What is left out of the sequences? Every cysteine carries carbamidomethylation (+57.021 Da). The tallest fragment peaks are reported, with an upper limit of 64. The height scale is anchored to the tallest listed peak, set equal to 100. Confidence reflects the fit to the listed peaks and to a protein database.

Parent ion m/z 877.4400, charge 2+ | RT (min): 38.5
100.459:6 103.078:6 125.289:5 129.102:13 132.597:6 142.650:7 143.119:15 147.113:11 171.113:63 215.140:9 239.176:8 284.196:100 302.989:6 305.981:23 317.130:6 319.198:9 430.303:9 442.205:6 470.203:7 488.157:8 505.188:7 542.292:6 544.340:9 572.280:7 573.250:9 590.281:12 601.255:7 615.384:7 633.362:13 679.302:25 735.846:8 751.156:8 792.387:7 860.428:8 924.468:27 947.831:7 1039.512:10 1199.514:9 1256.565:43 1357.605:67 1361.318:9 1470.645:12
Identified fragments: 284.196 -> b3 | 1357.605 -> y13 | 171.113 -> b2 | 1256.565 -> y12 | 924.468 -> y9 | 679.302 -> y13^2+ | 143.119 -> a2 | 129.102 -> y1-H2O | 633.362 -> y6 | 147.113 -> y1 | 1039.512 -> y10 | 1199.514 -> y11 | 215.140 -> internal-IT | 319.198 -> y3 | 735.846 -> y14^2+ | 792.387 -> y15^2+
Suggested sequence: AVLITGCDSGFGKETAK, 99%
Mods: only the fixed ones
Monoisotopic mass: 1752.8716 Da
Mass error: -3.5 ppm
Bond coverage: 10 of 16
Residues whose order the peaks leave open: A1-V2, S9-F11, G12-E14, T15-A16

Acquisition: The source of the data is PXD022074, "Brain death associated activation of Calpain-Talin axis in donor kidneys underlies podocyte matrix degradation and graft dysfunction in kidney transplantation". The sample is from Homo sapiens. Conditions of this sample: run type: fraction series; material: kidney cortex biopsy, pooled; fraction: gel slice 15. The digesting enzyme was trypsin. Instrument for these spectra: Q Exactive HF.